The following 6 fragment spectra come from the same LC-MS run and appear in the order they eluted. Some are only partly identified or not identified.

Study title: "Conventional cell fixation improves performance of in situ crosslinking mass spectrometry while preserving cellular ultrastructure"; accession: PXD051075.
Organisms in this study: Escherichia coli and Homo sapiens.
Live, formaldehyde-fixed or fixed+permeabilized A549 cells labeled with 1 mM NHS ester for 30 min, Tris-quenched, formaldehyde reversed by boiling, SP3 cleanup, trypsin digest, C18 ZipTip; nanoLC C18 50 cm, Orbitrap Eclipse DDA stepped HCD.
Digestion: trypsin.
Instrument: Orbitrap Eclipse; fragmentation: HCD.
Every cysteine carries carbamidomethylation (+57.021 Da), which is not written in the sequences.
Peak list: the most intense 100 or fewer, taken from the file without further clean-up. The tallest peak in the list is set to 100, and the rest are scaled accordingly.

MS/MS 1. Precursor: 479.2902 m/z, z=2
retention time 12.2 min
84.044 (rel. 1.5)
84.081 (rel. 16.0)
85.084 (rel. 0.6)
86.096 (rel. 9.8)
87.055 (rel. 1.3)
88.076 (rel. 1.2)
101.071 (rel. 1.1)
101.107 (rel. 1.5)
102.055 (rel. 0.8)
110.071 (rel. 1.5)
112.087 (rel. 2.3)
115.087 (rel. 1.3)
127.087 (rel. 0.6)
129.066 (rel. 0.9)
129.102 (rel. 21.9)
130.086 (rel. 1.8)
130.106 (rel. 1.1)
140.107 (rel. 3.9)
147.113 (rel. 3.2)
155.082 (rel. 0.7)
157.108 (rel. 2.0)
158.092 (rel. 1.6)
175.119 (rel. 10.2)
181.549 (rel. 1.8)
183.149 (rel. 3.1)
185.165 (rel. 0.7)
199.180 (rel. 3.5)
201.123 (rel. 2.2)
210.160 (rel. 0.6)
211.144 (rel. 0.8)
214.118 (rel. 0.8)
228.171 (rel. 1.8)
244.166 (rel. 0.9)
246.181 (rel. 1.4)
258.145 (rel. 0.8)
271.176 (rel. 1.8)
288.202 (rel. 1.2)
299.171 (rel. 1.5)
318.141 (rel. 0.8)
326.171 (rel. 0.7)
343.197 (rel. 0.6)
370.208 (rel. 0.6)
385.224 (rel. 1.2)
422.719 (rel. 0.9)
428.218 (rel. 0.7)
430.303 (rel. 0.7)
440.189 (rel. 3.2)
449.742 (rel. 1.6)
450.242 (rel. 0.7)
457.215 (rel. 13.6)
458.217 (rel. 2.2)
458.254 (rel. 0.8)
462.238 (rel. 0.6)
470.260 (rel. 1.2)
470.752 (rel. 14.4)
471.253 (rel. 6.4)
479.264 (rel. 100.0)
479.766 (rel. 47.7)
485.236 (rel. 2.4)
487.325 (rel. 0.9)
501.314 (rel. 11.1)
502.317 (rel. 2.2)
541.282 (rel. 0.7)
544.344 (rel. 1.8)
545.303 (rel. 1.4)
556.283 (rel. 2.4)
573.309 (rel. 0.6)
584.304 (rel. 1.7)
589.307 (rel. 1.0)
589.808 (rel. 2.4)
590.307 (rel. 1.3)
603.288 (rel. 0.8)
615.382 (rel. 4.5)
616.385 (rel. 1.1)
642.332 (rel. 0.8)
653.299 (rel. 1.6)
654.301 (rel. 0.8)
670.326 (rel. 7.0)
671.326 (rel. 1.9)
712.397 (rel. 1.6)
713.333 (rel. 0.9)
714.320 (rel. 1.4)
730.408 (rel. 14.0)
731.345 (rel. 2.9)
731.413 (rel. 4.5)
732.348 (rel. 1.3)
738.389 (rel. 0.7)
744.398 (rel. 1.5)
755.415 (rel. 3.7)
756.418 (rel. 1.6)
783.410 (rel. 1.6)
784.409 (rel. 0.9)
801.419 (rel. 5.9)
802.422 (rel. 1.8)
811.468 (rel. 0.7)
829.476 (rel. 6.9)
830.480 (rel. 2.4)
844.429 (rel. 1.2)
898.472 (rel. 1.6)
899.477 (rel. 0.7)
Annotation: K-NH3 immonium = 84.081 | K-NH3 immonium M+1 = 85.084 | a1 = 101.107 | y1-H2O = 129.102 | y1-NH3 = 130.086 | y1-H2O M+1 = 130.106 | y1 = 147.113 | b2-H2O = 210.160 | b2-NH3 = 211.144 | b2 = 228.171 | y4^2 = 244.166 | y2 = 246.181 | b3-NH3 = 326.171 | b3 = 343.197 | y3 = 430.303 | y4 = 487.325 | y5 = 544.344 | y6 = 615.382 | y6 M+1 = 616.385 | b7 = 712.397 | y7 = 730.408 | y7 M+1 = 731.413 | b8 = 811.468 | y8 = 829.476 | y8 M+1 = 830.480
Assignment: KVDAGGK(prop)VK
Confidence: 90%
Measured neutral mass: 956.566 Da

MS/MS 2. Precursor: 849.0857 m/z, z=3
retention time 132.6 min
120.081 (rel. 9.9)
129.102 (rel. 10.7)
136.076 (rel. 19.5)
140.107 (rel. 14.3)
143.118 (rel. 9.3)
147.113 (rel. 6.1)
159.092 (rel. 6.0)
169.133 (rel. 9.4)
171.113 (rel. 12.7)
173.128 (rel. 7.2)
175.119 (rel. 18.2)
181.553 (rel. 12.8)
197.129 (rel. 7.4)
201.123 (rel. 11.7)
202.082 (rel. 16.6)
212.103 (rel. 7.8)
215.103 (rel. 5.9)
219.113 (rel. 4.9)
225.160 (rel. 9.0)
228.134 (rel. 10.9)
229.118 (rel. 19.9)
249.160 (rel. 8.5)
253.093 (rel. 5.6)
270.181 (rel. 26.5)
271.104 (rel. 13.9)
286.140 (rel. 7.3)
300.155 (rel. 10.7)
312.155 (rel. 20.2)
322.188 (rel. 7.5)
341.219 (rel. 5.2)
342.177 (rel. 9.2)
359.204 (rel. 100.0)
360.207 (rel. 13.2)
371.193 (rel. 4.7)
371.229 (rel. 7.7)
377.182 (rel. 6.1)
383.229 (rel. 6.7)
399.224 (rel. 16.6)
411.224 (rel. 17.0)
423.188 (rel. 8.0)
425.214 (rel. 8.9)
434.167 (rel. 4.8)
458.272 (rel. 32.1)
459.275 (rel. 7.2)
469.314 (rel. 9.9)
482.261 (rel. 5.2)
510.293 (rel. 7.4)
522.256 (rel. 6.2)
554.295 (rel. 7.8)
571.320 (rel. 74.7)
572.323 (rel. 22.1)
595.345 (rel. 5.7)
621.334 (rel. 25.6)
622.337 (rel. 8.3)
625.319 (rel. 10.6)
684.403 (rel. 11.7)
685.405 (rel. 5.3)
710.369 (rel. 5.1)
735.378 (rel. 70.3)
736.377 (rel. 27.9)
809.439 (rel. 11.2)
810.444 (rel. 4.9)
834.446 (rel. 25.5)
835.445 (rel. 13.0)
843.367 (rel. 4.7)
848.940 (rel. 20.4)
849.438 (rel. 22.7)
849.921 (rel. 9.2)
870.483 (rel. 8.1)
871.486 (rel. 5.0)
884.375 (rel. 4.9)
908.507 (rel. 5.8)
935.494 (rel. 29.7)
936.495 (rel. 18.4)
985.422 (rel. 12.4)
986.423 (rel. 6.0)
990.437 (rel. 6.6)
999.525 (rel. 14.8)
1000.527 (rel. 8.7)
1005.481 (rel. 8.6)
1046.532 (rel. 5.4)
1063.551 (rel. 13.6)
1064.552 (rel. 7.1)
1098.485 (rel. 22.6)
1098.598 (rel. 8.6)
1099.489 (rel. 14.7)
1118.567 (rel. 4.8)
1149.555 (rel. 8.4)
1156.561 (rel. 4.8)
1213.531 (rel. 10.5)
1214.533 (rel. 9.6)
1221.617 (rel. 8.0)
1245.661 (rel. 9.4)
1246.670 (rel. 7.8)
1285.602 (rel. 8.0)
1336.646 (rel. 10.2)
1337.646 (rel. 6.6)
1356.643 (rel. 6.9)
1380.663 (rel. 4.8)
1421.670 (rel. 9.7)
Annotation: Y immonium = 136.076 | a2 = 143.118 | int PV-CO = 169.133 | b2 = 171.113 | int TV-CO = 173.128 | y1 = 175.119 | int PV = 197.129 | int TV = 201.123 | int VD = 215.103 | int VE = 229.118 | b3 = 270.181 | int PVD = 312.155 | y3-NH3 = 342.177 | y3 = 359.204 | y3 M+1 = 360.207 | a4 = 371.229 | int VNY = 377.182 | b4 = 399.224 | int PVDV = 411.224 | y4 = 458.272 | y4 M+1 = 459.275 | int PVDVV = 510.293 | b6 = 595.345 | y5 = 621.334 | y5 M+1 = 622.337 | int PVDVVD = 625.319 | b7 = 710.369 | y6 = 735.378 | y6 M+1 = 736.377 | b8 = 809.439 | b8 M+1 = 810.444 | y7 = 834.446 | y7 M+1 = 835.445 | b9 = 908.507 | y8 = 935.494 | y8 M+1 = 936.495 | y9-NH3 = 1046.532 | y9 = 1063.551 | y9 M+1 = 1064.552 | y11 = 1221.617 | y12 = 1336.646 | y12 M+1 = 1337.646
Assignment: GLVEPVDVVDN(deam)ADGTQTVNYVPSR
Confidence: 95%
Measured neutral mass: 2544.235 Da

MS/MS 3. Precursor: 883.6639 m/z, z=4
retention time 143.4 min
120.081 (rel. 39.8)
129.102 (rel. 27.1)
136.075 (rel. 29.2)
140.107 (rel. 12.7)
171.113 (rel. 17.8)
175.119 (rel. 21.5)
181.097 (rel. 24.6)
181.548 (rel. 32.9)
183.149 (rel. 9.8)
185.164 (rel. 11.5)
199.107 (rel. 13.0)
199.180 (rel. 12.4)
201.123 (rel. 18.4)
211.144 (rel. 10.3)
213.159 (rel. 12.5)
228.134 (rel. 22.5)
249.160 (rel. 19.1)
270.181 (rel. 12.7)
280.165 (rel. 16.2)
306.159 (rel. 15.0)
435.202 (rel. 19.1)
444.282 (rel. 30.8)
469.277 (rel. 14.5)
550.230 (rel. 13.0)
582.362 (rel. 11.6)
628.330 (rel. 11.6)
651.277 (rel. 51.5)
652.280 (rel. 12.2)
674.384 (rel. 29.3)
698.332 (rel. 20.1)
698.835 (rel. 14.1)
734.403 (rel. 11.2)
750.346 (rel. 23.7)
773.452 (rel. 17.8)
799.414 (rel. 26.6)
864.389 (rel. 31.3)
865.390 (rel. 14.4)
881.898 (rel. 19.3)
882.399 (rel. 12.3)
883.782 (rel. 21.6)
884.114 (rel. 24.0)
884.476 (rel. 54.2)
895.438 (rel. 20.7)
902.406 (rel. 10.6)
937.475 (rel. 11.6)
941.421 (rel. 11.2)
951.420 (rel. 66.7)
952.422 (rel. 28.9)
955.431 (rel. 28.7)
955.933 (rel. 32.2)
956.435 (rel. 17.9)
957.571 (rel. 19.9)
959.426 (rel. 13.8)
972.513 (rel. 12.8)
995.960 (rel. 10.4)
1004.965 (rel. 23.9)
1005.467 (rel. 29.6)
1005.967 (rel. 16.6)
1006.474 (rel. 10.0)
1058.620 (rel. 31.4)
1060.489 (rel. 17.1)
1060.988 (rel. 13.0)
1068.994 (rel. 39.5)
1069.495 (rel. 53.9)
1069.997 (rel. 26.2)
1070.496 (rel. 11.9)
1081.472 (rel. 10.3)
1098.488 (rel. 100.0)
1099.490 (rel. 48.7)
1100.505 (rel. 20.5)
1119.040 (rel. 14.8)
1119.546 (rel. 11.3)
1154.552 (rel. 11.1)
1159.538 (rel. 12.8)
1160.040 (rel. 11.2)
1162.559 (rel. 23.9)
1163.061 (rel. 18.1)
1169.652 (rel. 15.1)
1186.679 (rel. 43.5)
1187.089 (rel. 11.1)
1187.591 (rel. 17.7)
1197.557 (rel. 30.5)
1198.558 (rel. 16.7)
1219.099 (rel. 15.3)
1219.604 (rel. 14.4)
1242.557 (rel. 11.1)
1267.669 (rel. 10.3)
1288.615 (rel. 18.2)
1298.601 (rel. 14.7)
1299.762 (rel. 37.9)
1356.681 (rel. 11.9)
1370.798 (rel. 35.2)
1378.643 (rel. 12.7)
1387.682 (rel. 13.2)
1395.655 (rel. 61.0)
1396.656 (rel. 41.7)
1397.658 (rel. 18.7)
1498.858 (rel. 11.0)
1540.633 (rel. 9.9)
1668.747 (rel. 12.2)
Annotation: F immonium = 120.081 | Y immonium = 136.075 | int PT-CO = 171.113 | y1 = 175.119 | int PT-H2O = 181.097 | int PT = 199.107 | int TV = 201.123 | int VQ = 228.134 | y2 = 306.159 | y3 = 435.202 | y4 = 550.230 | b6 = 628.330 | y5 = 651.277 | y5 M+1 = 652.280 | y12^2 = 698.332 | y12^2 M+1 = 698.835 | y6 = 750.346 | y7 = 864.389 | y7 M+1 = 865.390 | b17^2 = 881.898 | b17^2 M+1 = 882.399 | b9 = 902.406 | b10-H2O = 941.421 | y8 = 951.420 | y8 M+1 = 952.422 | b18^2 = 955.431 | b18^2 M+1 = 955.933 | b18^2 M+2 = 956.435 | b10 = 959.426 | b19-H2O^2 = 995.960 | b19^2 = 1004.965 | b19^2 M+1 = 1005.467 | b19^2 M+2 = 1005.967 | b19^2 M+3 = 1006.474 | b20-NH3^2 = 1060.489 | b20-NH3^2 M+1 = 1060.988 | b20^2 = 1068.994 | b20^2 M+1 = 1069.495 | b20^2 M+2 = 1069.997 | b20^2 M+3 = 1070.496 | y9-NH3 = 1081.472 | y9 = 1098.488 | y9 M+1 = 1099.490 | b22-NH3^2 = 1159.538 | b22-NH3^2 M+1 = 1160.040 | y10 = 1197.557 | y10 M+1 = 1198.558 | b12 = 1242.557 | y11 = 1298.601 | y12-NH3 = 1378.643 | y12 = 1395.655 | y12 M+1 = 1396.656 | y12 M+2 = 1397.658
Assignment: EGAKLECGGGPWGN(deam)KGYFVQPTVFSNVTDEMR
Confidence: 90%
Measured neutral mass: 3530.626 Da

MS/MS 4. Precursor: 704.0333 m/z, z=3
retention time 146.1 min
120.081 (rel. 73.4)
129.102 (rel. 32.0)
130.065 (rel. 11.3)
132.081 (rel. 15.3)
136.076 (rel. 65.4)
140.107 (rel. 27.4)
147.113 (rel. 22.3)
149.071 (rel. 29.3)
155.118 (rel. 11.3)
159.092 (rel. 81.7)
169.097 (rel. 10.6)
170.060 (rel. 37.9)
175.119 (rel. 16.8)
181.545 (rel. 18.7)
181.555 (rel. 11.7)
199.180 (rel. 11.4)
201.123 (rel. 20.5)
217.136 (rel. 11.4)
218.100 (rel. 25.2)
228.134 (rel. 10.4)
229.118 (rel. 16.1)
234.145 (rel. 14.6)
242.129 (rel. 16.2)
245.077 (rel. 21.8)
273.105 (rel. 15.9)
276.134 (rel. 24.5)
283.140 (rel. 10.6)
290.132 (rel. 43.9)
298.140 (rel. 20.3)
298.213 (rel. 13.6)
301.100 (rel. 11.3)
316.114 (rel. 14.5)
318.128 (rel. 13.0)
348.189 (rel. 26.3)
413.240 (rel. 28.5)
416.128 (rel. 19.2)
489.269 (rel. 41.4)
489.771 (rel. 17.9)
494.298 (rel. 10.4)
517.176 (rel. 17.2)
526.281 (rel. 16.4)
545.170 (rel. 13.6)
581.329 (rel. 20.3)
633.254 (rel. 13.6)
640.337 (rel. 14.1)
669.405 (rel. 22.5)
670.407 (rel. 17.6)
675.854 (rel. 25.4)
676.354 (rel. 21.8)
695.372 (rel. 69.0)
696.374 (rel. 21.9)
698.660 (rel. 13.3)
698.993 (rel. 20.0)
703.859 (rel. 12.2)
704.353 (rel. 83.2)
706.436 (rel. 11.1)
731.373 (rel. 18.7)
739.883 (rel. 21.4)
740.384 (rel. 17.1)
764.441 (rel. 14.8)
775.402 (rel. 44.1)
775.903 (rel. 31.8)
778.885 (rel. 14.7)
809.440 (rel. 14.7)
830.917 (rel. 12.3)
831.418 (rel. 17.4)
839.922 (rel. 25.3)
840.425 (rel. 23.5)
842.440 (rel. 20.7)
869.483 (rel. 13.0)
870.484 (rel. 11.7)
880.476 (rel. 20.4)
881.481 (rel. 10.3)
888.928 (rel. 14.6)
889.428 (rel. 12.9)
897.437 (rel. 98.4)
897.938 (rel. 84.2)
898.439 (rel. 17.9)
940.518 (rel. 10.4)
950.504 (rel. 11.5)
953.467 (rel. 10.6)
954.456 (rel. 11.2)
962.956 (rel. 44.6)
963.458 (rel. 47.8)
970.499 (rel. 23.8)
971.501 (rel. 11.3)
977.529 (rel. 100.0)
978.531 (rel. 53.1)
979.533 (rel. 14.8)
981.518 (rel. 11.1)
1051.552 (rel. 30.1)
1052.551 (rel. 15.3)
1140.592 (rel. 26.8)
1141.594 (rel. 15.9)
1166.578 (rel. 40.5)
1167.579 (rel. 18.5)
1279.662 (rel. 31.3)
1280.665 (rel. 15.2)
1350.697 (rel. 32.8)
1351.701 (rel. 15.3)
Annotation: F immonium = 120.081 | y1-H2O = 129.102 | Y immonium = 136.076 | y1 = 147.113 | int PAN = 283.140 | int PAE = 298.140 | b2 = 298.213 | b6^2 = 348.189 | b3 = 413.240 | y9^2 = 489.269 | y9^2 M+1 = 489.771 | y4 = 494.298 | b5 = 581.329 | b6 = 695.372 | b6 M+1 = 696.374 | y7 = 809.440 | b7 = 842.440 | y8 = 880.476 | y8 M+1 = 881.481 | b8-NH3 = 953.467 | b8 = 970.499 | b8 M+1 = 971.501 | y9 = 977.529 | y9 M+1 = 978.531 | y9 M+2 = 979.533 | y10 = 1140.592 | y10 M+1 = 1141.594
Assignment: LK(prop)DPANFQYPAESVLAYK
Confidence: 75%
Measured neutral mass: 2109.078 Da

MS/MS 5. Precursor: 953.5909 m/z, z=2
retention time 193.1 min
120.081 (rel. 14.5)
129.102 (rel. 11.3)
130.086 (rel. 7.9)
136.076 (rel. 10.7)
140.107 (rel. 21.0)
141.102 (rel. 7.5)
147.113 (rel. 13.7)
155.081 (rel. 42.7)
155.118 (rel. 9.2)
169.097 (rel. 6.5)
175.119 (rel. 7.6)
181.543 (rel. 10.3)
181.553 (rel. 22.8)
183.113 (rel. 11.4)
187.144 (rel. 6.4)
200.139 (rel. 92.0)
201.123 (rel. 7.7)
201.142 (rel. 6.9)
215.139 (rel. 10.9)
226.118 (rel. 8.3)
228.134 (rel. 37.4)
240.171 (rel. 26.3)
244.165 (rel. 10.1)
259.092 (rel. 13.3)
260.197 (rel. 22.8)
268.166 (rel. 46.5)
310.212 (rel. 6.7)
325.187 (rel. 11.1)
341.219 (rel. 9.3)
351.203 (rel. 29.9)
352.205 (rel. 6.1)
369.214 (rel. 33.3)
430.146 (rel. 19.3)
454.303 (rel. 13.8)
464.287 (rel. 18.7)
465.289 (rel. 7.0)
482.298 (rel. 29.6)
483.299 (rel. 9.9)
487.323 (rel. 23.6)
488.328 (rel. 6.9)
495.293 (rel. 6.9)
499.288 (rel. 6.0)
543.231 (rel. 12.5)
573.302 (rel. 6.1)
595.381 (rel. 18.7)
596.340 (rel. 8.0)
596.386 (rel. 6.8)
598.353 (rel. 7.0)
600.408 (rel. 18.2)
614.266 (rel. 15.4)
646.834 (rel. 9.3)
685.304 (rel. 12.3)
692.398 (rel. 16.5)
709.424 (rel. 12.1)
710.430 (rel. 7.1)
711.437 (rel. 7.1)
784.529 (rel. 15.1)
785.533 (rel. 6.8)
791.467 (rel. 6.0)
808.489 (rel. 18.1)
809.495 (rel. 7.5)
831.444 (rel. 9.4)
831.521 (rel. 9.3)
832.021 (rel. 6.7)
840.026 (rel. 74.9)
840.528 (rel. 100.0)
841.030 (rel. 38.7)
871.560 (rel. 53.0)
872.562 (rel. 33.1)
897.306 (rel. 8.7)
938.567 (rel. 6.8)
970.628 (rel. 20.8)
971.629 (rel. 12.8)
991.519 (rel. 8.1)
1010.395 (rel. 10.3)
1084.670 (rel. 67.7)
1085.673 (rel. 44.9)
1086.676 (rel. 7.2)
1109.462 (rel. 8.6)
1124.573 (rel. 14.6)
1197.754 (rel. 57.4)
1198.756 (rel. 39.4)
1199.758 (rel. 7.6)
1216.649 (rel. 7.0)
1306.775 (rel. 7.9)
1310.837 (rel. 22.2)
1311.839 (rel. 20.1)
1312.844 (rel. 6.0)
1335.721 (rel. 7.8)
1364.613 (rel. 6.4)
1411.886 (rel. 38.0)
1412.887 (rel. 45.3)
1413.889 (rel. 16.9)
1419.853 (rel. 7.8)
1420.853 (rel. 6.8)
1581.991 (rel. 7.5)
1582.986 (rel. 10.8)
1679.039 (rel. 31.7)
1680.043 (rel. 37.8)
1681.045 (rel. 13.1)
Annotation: y1-H2O = 129.102 | y1-NH3 = 130.086 | y1 = 147.113 | int PG = 155.081 | int IT-CO = 187.144 | a2 = 200.139 | a2 M+1 = 201.142 | int IT = 215.139 | b2 = 228.134 | y2 = 260.197 | int IPG = 268.166 | b3 = 325.187 | int LLN = 341.219 | int PGIT = 369.214 | int LNIL = 454.303 | int PGITL = 482.298 | int PGITL M+1 = 483.299 | y4 = 487.323 | y4 M+1 = 488.328 | b5 = 495.293 | int SK(prop)LN = 499.288 | int PGITLL = 595.381 | b6 = 596.340 | int PGITLL M+1 = 596.386 | y5 = 600.408 | b7-NH3 = 692.398 | b7 = 709.424 | b7 M+1 = 710.430 | y6 = 784.529 | y6 M+1 = 785.533 | y15-NH3^2 = 831.521 | y15-NH3^2 M+1 = 832.021 | y15^2 = 840.026 | y15^2 M+1 = 840.528 | y15^2 M+2 = 841.030 | y7 = 871.560 | y7 M+1 = 872.562 | y8 = 970.628 | y8 M+1 = 971.629 | y9 = 1084.670 | y9 M+1 = 1085.673 | y9 M+2 = 1086.676 | y10 = 1197.754 | y10 M+1 = 1198.756 | y10 M+2 = 1199.758 | b12 = 1306.775 | y11 = 1310.837 | y11 M+1 = 1311.839 | y11 M+2 = 1312.844 | y12 = 1411.886 | y12 M+1 = 1412.887 | y12 M+2 = 1413.889 | b13 = 1419.853 | b13 M+1 = 1420.853 | y14 = 1581.991 | y14 M+1 = 1582.986 | y15 = 1679.039 | y15 M+1 = 1680.043 | y15 M+2 = 1681.045
Assignment: NIPGITLLNVSK(prop)LNILK
Confidence: 90%
Measured neutral mass: 1905.167 Da

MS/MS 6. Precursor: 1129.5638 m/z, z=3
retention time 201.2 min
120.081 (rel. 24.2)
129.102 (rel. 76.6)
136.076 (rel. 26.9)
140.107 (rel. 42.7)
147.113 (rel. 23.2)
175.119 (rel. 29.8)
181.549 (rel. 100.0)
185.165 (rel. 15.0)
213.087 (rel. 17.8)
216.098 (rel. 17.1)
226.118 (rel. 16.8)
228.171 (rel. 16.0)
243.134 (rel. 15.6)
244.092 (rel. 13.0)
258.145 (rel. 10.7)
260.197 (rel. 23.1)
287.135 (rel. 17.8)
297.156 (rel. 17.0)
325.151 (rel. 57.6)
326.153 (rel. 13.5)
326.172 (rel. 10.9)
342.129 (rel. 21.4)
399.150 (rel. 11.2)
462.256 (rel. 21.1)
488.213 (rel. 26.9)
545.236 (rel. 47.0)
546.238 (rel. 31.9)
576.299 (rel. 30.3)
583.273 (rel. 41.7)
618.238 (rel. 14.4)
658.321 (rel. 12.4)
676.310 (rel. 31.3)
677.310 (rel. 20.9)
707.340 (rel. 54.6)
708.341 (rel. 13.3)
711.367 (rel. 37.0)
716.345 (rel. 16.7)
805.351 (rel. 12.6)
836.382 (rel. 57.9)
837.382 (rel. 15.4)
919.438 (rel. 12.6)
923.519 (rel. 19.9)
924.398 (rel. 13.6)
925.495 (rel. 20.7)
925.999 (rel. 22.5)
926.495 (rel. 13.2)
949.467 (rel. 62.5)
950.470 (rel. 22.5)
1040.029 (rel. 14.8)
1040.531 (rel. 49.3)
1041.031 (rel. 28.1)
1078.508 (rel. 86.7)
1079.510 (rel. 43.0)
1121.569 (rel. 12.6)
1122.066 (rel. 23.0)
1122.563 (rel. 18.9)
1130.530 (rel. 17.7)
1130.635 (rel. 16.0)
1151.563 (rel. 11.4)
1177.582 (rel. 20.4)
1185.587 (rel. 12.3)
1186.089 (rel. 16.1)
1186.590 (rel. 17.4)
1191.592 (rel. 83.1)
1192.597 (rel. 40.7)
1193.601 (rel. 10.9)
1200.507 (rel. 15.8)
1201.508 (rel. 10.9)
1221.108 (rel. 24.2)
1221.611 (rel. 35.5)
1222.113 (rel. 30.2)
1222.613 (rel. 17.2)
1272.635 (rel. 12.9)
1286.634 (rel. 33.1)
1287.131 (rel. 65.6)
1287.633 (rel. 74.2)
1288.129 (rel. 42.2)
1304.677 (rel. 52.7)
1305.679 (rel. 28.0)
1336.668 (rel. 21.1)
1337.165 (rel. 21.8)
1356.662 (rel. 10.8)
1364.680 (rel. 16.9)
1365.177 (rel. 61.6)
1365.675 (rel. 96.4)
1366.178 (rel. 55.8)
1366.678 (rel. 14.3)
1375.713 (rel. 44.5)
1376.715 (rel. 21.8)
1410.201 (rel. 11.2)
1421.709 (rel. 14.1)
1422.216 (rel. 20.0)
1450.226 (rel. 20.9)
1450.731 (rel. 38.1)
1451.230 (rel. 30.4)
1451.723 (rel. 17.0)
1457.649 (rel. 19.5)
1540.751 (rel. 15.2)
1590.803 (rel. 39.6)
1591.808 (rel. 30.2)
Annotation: F immonium = 120.081 | y1-H2O = 129.102 | y1 = 147.113 | a2 = 185.165 | int SGI = 258.145 | y2 = 260.197 | int SQA = 287.135 | int PDE = 342.129 | y4 = 462.256 | y5 = 576.299 | int PDEFE = 618.238 | y6 = 707.340 | y6 M+1 = 708.341 | y7 = 836.382 | y7 M+1 = 837.382 | y8 = 949.467 | y8 M+1 = 950.470 | y9 = 1078.508 | y9 M+1 = 1079.510 | y10 = 1191.592 | y10 M+1 = 1192.597 | y10 M+2 = 1193.601 | y11 = 1304.677 | y11 M+1 = 1305.679 | y12 = 1375.713 | y12 M+1 = 1376.715 | y14 = 1590.803 | y14 M+1 = 1591.808
Assignment: IVK(prop)PNGEKPDEFESGISQALLELEMNSDLK
Confidence: 30%
Competing matches: IVKPNGEK(prop)PDEFESGISQALLELEMNSDLK 10%
Measured neutral mass: 3385.670 Da